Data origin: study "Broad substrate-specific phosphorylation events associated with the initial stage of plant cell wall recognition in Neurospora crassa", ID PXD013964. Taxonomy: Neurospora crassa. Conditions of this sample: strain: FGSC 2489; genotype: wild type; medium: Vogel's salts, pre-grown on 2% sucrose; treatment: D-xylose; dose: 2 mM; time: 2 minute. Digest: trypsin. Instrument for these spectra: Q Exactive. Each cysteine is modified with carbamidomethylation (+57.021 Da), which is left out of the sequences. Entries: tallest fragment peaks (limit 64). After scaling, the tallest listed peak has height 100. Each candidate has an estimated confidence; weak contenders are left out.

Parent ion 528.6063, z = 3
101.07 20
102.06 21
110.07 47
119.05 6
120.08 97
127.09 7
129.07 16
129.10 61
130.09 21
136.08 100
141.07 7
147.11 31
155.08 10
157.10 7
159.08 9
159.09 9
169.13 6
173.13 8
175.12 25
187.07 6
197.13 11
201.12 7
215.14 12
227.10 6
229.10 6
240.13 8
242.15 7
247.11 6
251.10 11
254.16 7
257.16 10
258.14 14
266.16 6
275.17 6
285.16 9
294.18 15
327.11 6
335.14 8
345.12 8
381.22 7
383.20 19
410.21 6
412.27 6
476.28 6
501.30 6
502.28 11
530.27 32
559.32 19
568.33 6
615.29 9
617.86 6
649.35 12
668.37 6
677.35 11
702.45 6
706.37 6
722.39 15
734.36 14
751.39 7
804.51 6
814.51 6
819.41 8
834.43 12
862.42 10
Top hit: RPEFFGQYGNIQK [0.99]
Theoretical neutral mass: 1582.7892 Da
Share of listed intensity explained: 62%
Backbone bonds with an ion: 9 of 12
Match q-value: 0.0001
Protein match: General negative regulator of transcription subunit 4 (NCU04073, Q7RZE6)
Location: 143-155
Organism: Neurospora crassa
Order taken from the database: R1-P2, G9-I11
Matched peaks: immonium Y 136.08, immonium F 120.08, y1-H2O 129.10, b4 530.27, y1 147.11, y1-NH3 130.09, immonium E 102.06, immonium Q 101.07, y5 559.32, b3 383.20, y6 722.39, b6 734.36, y2-NH3 258.14, a5 649.35, a7 834.43, a4 502.28, b5 677.35, y2-H2O 257.16, b7 862.42, int GNI 285.16, int YGN 335.14, b2 254.16, int IQ 242.15, y2 275.17, int PE 227.10, a6 706.37